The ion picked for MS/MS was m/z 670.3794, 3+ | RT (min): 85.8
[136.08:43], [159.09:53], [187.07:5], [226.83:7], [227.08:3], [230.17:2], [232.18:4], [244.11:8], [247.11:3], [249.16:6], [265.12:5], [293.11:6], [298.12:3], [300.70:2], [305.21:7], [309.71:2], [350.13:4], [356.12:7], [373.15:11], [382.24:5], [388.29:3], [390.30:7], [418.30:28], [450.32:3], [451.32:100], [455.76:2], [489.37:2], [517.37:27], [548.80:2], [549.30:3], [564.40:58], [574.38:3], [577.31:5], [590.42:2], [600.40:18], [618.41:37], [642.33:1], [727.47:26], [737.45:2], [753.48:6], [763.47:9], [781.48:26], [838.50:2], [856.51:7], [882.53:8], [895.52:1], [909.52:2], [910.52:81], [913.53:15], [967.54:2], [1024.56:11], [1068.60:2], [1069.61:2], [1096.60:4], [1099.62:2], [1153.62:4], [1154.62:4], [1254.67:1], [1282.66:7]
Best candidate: (tmtpro)-IVTYEWGEYLK(tmtpro)
Confidence in the match: secure
PTMs: a TMTpro tag on the N-terminus and a TMTpro tag on K11; Explained intensity: 89%; Order taken from the database: none
Annotation:
[136.08:43] imm. Y, [159.09:53] imm. W, [187.07:5] int(GE), [226.83:7] ?, [227.08:3] ?, [230.17:2] ?, [232.18:4] ?, [244.11:8] int(WG), [247.11:3] int(TY-H2O), [249.16:6] ?, [265.12:5] int(TY), [293.11:6] int(YE), [298.12:3] ?, [300.70:2] ?, [305.21:7] whole tag, [309.71:2] ?, [350.13:4] int(GEY), [356.12:7] ?, [373.15:11] int(EWG), [382.24:5] ?, [388.29:3] ?, [390.30:7] a1, [418.30:28] b1, [450.32:3] ?, [451.32:100] y1, [455.76:2] ?, [489.37:2] a2, [517.37:27] b2, [548.80:2] ?, [549.30:3] ?, [564.40:58] y2, [574.38:3] ?, [577.31:5] ?, [590.42:2] a3, [600.40:18] b3-H2O, [618.41:37] b3, [642.33:1] ?, [727.47:26] y3, [737.45:2] ?, [753.48:6] a4, [763.47:9] b4-H2O, [781.48:26] b4, [838.50:2] y4-H2O, [856.51:7] y4, [882.53:8] a5, [895.52:1] y5-H2O, [909.52:2] ?, [910.52:81] b5, [913.53:15] y5, [967.54:2] ?, [1024.56:11] ?, [1068.60:2] a6, [1069.61:2] a6 13C, [1096.60:4] b6, [1099.62:2] y6, [1153.62:4] b7, [1154.62:4] b7 13C, [1254.67:1] a8, [1282.66:7] b8

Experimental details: The digesting enzyme was trypsin. Data were collected on Orbitrap Fusion Lumos.